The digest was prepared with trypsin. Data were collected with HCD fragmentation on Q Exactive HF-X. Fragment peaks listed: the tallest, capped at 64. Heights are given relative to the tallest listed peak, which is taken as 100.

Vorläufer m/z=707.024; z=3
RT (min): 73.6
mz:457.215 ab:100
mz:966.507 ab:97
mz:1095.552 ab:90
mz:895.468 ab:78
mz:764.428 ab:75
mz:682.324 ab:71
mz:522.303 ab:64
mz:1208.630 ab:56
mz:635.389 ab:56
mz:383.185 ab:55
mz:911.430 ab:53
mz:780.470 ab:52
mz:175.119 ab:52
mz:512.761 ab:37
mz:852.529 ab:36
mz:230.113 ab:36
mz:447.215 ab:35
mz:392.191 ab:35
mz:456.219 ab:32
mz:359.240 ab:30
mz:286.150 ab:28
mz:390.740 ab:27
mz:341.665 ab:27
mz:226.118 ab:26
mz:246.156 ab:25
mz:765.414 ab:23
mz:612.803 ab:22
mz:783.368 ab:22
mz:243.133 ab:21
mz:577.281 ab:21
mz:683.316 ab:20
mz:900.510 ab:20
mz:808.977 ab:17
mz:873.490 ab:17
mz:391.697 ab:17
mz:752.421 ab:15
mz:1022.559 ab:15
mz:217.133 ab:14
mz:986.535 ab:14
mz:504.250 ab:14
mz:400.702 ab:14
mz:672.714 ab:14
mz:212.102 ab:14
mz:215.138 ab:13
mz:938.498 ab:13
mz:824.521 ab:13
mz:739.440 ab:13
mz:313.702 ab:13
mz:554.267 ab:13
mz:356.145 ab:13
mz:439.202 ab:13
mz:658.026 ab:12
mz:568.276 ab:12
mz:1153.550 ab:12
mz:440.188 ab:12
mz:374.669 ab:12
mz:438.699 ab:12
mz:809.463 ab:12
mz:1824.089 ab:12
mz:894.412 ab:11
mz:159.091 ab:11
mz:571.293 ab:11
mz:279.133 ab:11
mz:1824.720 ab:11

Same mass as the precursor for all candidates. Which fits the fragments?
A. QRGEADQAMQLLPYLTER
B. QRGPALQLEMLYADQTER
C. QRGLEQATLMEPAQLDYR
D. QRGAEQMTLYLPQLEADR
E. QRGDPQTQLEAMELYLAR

Answer: E, QRGDPQTQLEAMELYLAR. b and y ions matched to peaks: 1 for A, 1 for B, 1 for C, 1 for D and 22 for E.

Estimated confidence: high
Fragment matches: 175.119 [y1]; 212.102 [int(QT-H2O)]; 215.138 [int(LE-CO)]; 226.118 [int(PQ)]; 230.113 [int(QT)]; 243.133 [int(LE)]; 246.156 [y2]; 341.665 [b6++]; 359.240 [y3]; 383.185 [b7-H2O++]; 392.191 [b7++]; 439.202 [b4-H2O]; 440.188 [b4-NH3]; 447.215 [b8-H2O++]; 456.219 [b8++]; 457.215 [b4]; 504.250 [b9-NH3++]; 512.761 [b9++]; 522.303 [y4]; 554.267 [b5]; 568.276 [b10-H2O++]; 577.281 [b10++]; 612.803 [b11++]; 635.389 [y5]; 682.324 [b6]; 764.428 [y6]; 783.368 [b7]; 894.412 [b8-NH3]; 895.468 [y7]; 911.430 [b8]; 966.507 [y8]; 1095.552 [y9]; 1153.550 [b10]; 1208.630 [y10]